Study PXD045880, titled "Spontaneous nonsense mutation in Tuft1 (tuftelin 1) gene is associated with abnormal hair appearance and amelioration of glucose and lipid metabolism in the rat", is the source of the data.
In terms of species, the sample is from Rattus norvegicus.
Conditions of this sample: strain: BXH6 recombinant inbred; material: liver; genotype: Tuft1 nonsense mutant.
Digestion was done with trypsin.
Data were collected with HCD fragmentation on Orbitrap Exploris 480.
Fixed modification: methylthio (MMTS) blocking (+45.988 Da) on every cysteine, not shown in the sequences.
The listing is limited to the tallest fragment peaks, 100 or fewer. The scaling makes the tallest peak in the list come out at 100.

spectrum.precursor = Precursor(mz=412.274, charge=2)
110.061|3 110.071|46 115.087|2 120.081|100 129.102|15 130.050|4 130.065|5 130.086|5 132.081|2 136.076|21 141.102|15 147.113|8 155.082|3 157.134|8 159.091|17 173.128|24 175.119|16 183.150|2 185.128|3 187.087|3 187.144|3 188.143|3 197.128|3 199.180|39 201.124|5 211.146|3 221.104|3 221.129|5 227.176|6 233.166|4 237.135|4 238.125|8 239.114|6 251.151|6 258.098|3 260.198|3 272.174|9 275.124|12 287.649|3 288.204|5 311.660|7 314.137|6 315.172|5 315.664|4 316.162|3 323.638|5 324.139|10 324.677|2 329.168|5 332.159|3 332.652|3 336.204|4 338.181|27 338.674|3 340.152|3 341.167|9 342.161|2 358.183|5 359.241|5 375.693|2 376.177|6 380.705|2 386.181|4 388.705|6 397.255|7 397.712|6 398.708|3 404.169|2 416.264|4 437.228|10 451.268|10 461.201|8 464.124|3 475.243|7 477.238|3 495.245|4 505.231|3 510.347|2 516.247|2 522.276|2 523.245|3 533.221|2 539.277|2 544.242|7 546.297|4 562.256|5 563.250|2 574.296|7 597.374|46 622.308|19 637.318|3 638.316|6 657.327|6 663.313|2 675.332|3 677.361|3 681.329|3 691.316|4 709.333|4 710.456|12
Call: LISIHIK (strong, 95%)
Intensity explained: 29% | Cleavages seen: 6 of 6 | Observed mass: 822.533 Da | Stretches of unproven order: none
Fragment assignments:
* 110.071 = immonium H
* 129.102 = y1-18
* 130.086 = y1-17
* 147.113 = y1
* 199.180 = a2
* 227.176 = b2
* 260.198 = y2
* 338.181 = int SIH
* 397.255 = y3
* 451.268 = int ISIH
* 510.347 = y4
* 597.374 = y5
* 710.456 = y6